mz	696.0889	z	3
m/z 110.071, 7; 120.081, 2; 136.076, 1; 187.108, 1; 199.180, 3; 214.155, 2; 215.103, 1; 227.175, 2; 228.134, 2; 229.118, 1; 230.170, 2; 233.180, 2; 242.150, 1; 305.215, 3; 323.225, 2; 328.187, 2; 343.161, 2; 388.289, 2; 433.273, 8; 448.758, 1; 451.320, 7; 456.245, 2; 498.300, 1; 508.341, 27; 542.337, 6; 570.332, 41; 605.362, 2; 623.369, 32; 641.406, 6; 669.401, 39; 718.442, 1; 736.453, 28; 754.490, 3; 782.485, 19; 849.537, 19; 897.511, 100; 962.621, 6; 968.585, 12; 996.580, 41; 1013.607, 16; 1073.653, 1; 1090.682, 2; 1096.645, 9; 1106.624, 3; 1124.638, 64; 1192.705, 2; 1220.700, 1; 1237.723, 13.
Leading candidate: (tmtpro)-QHVIDVQILLDGK(tmtpro)
Conf.: confident, 99%
Other contenders: none close
Elemental formula: C82[13C]14H162N20[15N]4O26; Precursor error: +0.3 ppm; Bonds covered: 12 of 12; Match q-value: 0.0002; Taxon: Rattus norvegicus
Matched peaks:
* 110.071 = imm(H)
* 187.108 = int. DV-CO
* 199.180 = int. IL-CO
* 214.155 = int. QI-CO
* 215.103 = int. DV
* 227.175 = int. IL
* 228.134 = int. VQ
* 229.118 = int. ID
* 242.150 = int. QI
* 305.215 = intact tag
* 328.187 = int. VID
* 343.161 = int. DVQ
* 433.273 = b1
* 451.320 = y1
* 456.245 = int. IDVQ
* 508.341 = y2
* 542.337 = a2
* 570.332 = b2
* 605.362 = y3-H2O
* 623.369 = y3
* 641.406 = a3
* 669.401 = b3
* 718.442 = y4-H2O
* 736.453 = y4
* 754.490 = a4
* 782.485 = b4
* 849.537 = y5
* 897.511 = b5
* 962.621 = y6
* 968.585 = a6
* 996.580 = b6
* 1073.653 = y7-NH3
* 1090.682 = y7
* 1096.645 = a7
* 1106.624 = b7-H2O
* 1124.638 = b7
* 1220.700 = b8-NH3
* 1237.723 = b8

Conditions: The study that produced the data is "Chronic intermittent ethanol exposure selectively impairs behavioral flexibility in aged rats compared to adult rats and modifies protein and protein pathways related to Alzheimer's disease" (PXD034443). The sample was sourced from Rattus norvegicus. Recorded for this sample: material: hippocampus; time: aged (70 weeks old at start); tmt mix: ethanol gavage and water gavage rats; fraction: 8. Proteins were subjected to digestion with trypsin. Which instrument? Q Exactive HF.